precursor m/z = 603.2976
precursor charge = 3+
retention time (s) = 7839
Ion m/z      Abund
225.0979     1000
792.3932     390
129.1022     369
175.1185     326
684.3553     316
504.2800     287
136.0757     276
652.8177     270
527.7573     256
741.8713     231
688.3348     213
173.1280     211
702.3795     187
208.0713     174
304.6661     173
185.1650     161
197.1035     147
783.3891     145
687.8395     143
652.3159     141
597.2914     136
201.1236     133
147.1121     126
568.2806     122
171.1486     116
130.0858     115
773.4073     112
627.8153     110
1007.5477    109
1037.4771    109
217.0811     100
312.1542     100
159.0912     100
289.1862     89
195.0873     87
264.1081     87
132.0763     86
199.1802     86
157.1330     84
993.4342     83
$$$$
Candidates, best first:
1. SHTDITVPSFDNYRR, 99%
Modifications: none
Calculated monoisotopic mass: 1806.8649 Da
Precursor mass error: +3.3 ppm
Matched intensity: 56%
Cleavages seen: 7 of 14
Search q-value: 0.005
Source protein: Cytochrome b-c1 complex subunit Rieske, mitochondrial (TRIADDRAFT_24746, B3RVC6)
Location: 7-21
Precursor neutral mass: 1806.871 Da
Peptide ends: one end was not made by the enzyme
Assigned peaks:
136.0757,immonium Y
173.1280,int. TV-CO
175.1185,y1
197.1035,a2
201.1236,int. TV
217.0811,int. TD
225.0979,b2
304.6661,y4++
527.7573,y8++
568.2806,y9-H2O++
597.2914,precursor-H2O+++
627.8153,y10++
684.3553,y11++
741.8713,y12++
783.3891,y13-H2O++
792.3932,y13++
1037.4771,y8-NH3

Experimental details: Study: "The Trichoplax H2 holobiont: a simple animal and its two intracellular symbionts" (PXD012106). Taxonomy: Trichoplax sp. H2. Sample details: material: whole animals. Enzyme used for proteolysis: trypsin. Instrument: Q Exactive; fragmentation: HCD.